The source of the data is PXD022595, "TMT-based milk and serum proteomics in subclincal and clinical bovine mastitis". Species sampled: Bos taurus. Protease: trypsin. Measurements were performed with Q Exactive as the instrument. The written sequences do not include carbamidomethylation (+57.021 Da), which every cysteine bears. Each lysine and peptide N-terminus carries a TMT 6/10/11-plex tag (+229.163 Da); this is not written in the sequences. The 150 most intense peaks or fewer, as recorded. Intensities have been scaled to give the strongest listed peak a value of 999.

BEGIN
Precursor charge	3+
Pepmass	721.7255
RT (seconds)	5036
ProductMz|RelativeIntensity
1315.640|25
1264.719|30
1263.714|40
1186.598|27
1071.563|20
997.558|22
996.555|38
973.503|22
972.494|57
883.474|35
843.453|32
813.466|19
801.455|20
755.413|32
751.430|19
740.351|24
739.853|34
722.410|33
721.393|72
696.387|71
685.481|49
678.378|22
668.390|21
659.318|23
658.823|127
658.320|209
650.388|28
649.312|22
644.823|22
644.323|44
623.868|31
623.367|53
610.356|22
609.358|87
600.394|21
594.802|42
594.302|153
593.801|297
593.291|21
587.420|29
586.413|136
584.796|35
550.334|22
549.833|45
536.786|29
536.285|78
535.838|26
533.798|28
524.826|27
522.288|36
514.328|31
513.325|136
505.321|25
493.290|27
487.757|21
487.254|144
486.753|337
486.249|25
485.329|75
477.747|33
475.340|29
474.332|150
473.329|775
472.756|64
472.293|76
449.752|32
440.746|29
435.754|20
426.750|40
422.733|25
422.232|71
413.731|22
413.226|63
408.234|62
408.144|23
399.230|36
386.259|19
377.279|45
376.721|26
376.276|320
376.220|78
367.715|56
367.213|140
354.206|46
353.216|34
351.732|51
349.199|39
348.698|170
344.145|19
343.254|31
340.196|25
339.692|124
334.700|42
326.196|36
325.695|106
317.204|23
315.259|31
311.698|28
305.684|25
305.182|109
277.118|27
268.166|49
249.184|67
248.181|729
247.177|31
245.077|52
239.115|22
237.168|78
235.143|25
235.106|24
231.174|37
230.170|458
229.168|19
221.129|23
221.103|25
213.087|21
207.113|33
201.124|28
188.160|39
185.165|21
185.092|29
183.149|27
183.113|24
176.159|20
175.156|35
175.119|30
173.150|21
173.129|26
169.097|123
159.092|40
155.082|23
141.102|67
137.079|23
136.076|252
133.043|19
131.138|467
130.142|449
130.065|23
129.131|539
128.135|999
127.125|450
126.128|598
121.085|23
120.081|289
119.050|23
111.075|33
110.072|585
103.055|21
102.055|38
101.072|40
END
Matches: {"IEHSFEVDEYVLPK": "good"}
Modified residues: only the fixed ones | Molecular formula: C95[13C]8H157N19[15N]2O29 | Share of listed intensity explained: 72% | Bond coverage: 13 of 13 | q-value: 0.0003 | From protein: Pregnancy zone protein (LOC506828, F1MJK3) | Species: Bos taurus
Fragment matches: 376.276: y1 | 473.329: y2 | 237.168: y2^2+ | 586.413: y3 | 685.481: y4 | 343.254: b1 | 472.293: b2 | 609.358: b3 | 305.182: b3^2+ | 696.387: b4 | 348.698: b4^2+ | 843.453: b5 | 422.232: b5^2+ | 972.494: b6 | 486.753: b6^2+ | 1071.563: b7 | 536.285: b7^2+ | 1186.598: b8 | 593.801: b8^2+ | 1315.640: b9 | 658.320: b9^2+ | 739.853: b10^2+ | 678.378: b4-H2O | 339.692: b4-H2O^2+ | 413.226: b5-H2O^2+ | 477.747: b6-H2O^2+ | 584.796: b8-H2O^2+ | 649.312: b9-H2O^2+ | 315.259: a1 | 668.390: a4 | 207.113: internal SF-CO | 235.106: internal SF | 245.077: internal DE | 277.118: internal FE | 344.145: internal EVD | 102.055: immonium E | 110.072: immonium H | 120.081: immonium F | 136.076: immonium Y | 230.170: whole tag | 126.128: reporter | 127.125: reporter | 128.135: reporter | 129.131: reporter | 130.142: reporter | 131.138: reporter | 111.075: immonium H M+1 | 121.085: immonium F M+1 | 137.079: immonium Y M+1 | 231.174: whole tag M+1 | 305.684: b3^2+ M+1 | 340.196: b4-H2O^2+ M+1 | 349.199: b4^2+ M+1 | 377.279: y1 M+1 | 413.731: b5-H2O^2+ M+1 | 422.733: b5^2+ M+1 | 474.332: y2 M+1 | 475.340: y2 M+2 | 487.254: b6^2+ M+1 | 487.757: b6^2+ M+2 | 536.786: b7^2+ M+1 | 587.420: y3 M+1 | 594.302: b8^2+ M+1 | 594.802: b8^2+ M+2 | 610.356: b3 M+1 | 658.823: b9^2+ M+1 | 659.318: b9^2+ M+2 | 740.351: b10^2+ M+1 | 973.503: b6 M+1